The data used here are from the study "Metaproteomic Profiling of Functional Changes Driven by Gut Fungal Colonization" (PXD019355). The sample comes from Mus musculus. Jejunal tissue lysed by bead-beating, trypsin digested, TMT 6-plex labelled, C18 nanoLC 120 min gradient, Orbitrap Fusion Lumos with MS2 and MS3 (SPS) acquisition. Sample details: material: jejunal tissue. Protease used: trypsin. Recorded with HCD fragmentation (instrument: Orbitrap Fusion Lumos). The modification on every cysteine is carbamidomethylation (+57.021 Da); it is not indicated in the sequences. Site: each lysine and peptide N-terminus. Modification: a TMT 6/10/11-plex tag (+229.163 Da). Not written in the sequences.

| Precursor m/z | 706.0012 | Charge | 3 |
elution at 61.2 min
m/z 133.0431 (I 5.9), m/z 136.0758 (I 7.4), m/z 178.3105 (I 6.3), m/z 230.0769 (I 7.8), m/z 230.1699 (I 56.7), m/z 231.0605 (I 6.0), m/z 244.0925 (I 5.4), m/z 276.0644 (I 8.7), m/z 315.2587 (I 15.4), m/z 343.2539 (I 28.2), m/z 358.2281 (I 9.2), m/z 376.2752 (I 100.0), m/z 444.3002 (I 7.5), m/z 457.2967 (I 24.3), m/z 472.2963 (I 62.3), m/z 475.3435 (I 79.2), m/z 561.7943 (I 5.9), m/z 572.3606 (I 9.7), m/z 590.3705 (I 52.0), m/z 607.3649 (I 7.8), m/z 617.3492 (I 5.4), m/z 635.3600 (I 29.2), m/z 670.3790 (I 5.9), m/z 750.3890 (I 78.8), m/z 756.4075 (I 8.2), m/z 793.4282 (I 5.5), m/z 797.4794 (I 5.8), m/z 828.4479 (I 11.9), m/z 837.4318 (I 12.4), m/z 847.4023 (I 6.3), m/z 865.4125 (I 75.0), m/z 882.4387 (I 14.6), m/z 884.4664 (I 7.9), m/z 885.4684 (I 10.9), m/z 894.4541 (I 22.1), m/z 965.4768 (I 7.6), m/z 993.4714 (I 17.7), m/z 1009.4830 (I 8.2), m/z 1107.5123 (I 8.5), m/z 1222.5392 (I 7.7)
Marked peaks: 376.2752 (y1 +K), 475.3435 (y2 +V), 590.3705 (y3 +D), 837.4318 (y5 +SC), 894.4541 (y6 +G), 1009.4830 (y7 +D), 343.2539 (b1 +I), 472.2963 (b2 +E), 635.3600 (b3 +Y), 750.3890 (b4 +D), 865.4125 (b5 +D), 993.4714 (b6 +Q), 1107.5123 (b7 +N), 1222.5392 (b8 +D), 572.3606 (y3-H2O), 617.3492 (b3-H2O), 847.4023 (b5-H2O), 315.2587 (a1), 444.3002 (a2), 607.3649 (a3), 965.4768 (a6), 230.0769 (int. ND), 231.0605 (int. DD), 244.0925 (int. DQ), 276.0644 (int. CD), 133.0431 (Imm-C(cam)), 136.0758 (Imm-Y), 230.1699 (cleaved tag)
Possible identities:
* IEYDDQNDGSCDVK, probability 0.99
Elemental formula: C82[13C]8H140N20[15N]2O34S
Calculated monoisotopic mass: 2114.9832 Da
Precursor mass error: -0.7 ppm
Backbone bonds with an ion: 12 of 13
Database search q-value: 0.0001